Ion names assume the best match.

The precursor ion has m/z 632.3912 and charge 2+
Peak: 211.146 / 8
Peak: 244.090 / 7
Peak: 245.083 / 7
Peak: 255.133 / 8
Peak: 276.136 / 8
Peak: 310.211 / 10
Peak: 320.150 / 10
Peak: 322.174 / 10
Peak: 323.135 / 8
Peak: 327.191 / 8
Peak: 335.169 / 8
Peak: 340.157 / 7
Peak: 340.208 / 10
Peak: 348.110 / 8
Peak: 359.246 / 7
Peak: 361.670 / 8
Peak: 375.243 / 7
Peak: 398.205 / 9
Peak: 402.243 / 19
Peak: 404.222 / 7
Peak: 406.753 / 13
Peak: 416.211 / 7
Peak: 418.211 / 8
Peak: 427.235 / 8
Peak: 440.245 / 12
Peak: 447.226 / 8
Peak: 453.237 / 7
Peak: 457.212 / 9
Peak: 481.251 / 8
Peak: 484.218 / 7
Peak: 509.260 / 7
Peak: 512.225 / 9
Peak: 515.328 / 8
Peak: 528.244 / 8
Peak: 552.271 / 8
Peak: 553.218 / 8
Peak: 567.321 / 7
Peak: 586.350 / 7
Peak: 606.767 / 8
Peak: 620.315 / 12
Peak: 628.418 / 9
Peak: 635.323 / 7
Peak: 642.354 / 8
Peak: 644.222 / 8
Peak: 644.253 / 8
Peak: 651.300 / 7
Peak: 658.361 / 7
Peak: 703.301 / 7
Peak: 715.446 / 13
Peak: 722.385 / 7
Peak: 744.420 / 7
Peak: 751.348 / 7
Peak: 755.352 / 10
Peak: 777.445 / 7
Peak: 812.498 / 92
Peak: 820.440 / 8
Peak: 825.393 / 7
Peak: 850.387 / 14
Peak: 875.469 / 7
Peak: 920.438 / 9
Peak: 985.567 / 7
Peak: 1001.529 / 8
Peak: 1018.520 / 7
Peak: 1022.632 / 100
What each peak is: 402.24 (y4+), 515.33 (y5+ +L), 628.42 (y6+ +L), 715.45 (y7+ +S), 812.50 (y8+ +P), 406.75 (y8++), 1022.63 (y10+ +PL), 322.17 (b3-NH3+)
Peptide: QLPLPSLLAGVR (99%)
Calculated mass: 1262.7711 Da; Error: -2.5 ppm; Intensity explained: 37%; Bond coverage: 6 of 11; Measured neutral mass: 1262.768 Da; Order not fixed by the main ion series: Q1-L2, P3-L4, A9-R12

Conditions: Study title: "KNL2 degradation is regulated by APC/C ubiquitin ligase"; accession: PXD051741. The sample is from Arabidopsis thaliana. Proteolytic enzyme: trypsin. Instrument for these spectra: maXis.